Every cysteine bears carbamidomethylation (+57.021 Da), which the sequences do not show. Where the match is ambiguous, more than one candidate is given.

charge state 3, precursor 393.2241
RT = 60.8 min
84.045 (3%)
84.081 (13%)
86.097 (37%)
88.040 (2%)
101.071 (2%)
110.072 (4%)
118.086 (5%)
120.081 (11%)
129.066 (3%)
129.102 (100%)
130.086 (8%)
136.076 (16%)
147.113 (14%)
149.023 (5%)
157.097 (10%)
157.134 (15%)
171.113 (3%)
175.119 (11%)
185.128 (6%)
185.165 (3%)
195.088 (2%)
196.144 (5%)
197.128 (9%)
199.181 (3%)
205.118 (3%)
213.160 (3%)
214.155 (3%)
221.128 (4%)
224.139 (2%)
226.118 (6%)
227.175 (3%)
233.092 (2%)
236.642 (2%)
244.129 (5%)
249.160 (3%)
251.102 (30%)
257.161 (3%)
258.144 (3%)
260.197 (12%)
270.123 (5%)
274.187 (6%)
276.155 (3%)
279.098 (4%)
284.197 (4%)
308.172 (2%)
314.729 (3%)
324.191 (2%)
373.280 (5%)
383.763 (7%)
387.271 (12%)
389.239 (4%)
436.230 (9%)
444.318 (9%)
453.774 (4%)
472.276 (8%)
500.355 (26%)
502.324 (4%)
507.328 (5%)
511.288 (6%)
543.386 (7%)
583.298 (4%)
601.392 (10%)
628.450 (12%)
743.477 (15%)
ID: GVDYDKLIVR
Probability: 99%
Modifications: none; Elemental formula: C53H88N14O16; Calculated monoisotopic mass: 1176.6503 Da; Error: +0.2 ppm; Intensity explained: 59%; Cleavages seen: 8 of 9; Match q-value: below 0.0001; Source protein: Tryptophan--tRNA ligase, cytoplasmic (wars1, A0A8C4DBT9); Observed mass: 1176.650 Da; Order not fixed by the main ion series: G1-V2
Fragment ions:
84.045 (3%) unknown
84.081 (13%) immonium K-NH3
86.097 (37%) immonium L/I
88.040 (2%) immonium D
101.071 (2%) unknown
110.072 (4%) unknown
118.086 (5%) unknown
120.081 (11%) unknown
129.066 (3%) unknown
129.102 (100%) a2
130.086 (8%) unknown
136.076 (16%) immonium Y
147.113 (14%) unknown
149.023 (5%) unknown
157.097 (10%) b2
157.134 (15%) unknown
171.113 (3%) unknown
175.119 (11%) y1
185.128 (6%) unknown
185.165 (3%) IV-CO internal
195.088 (2%) unknown
196.144 (5%) unknown
197.128 (9%) unknown
199.181 (3%) LI-CO internal
205.118 (3%) unknown
213.160 (3%) IV internal
214.155 (3%) unknown
221.128 (4%) unknown
224.139 (2%) unknown
226.118 (6%) unknown
227.175 (3%) LI internal
233.092 (2%) unknown
236.642 (2%) unknown
244.129 (5%) a3
249.160 (3%) unknown
251.102 (30%) DY-CO internal
257.161 (3%) y2-NH3
258.144 (3%) unknown
260.197 (12%) unknown
270.123 (5%) unknown
274.187 (6%) y2
276.155 (3%) unknown
279.098 (4%) DY internal
284.197 (4%) unknown
308.172 (2%) unknown
314.729 (3%) y5^2
324.191 (2%) unknown
373.280 (5%) unknown
383.763 (7%) unknown
387.271 (12%) y3
389.239 (4%) unknown
436.230 (9%) unknown
444.318 (9%) unknown
453.774 (4%) y7^2
472.276 (8%) unknown
500.355 (26%) y4
502.324 (4%) unknown
507.328 (5%) unknown
511.288 (6%) y8^2
543.386 (7%) unknown
583.298 (4%) unknown
601.392 (10%) unknown
628.450 (12%) y5
743.477 (15%) y6

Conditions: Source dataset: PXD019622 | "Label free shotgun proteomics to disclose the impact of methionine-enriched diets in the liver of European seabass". The sample originates from Dicentrarchus labrax. The sample: material: liver; time: 85 days of feeding. Proteins were subjected to digestion with trypsin. Tandem mass spectra were obtained on Q Exactive.